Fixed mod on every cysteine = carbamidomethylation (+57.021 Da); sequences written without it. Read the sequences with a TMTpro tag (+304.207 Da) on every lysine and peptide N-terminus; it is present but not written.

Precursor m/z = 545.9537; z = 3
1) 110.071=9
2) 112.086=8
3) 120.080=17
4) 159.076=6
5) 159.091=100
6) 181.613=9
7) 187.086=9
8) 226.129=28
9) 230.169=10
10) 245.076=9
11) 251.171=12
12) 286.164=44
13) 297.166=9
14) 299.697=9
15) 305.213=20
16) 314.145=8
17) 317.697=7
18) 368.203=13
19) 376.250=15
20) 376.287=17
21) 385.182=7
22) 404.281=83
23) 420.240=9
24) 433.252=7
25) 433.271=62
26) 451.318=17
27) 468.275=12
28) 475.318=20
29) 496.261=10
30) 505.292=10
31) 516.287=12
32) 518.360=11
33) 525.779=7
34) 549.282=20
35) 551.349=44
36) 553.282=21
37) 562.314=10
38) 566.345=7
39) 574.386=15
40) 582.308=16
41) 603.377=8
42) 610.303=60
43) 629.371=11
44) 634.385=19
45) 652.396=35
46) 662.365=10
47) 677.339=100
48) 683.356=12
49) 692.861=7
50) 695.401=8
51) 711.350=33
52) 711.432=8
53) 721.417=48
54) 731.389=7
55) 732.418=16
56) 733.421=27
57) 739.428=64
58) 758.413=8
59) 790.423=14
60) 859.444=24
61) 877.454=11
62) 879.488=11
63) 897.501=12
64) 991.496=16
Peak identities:
516.29 y4
629.37 y5
758.41 y6
420.24 b1
549.28 b2
662.37 b3
731.39 b4-H2O
112.09 R-NH3 immonium
305.21 tag ion
Assignment: DELSEEINNLR [0.90]
Modifications: only the fixed ones; Explained intensity: 8%; Cleavages seen: 6 of 10; From protein: Retrotransposon-derived protein PEG10 (PEG10, Q86TG7); Species: Homo sapiens; Precursor neutral mass: 1634.839 Da; Stretches of unproven order: S4-E5, N8-R11

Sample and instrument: Organism(s): Homo sapiens. For digestion, trypsin was used. Fragmentation was carried out by HCD, with Orbitrap Eclipse as the instrument.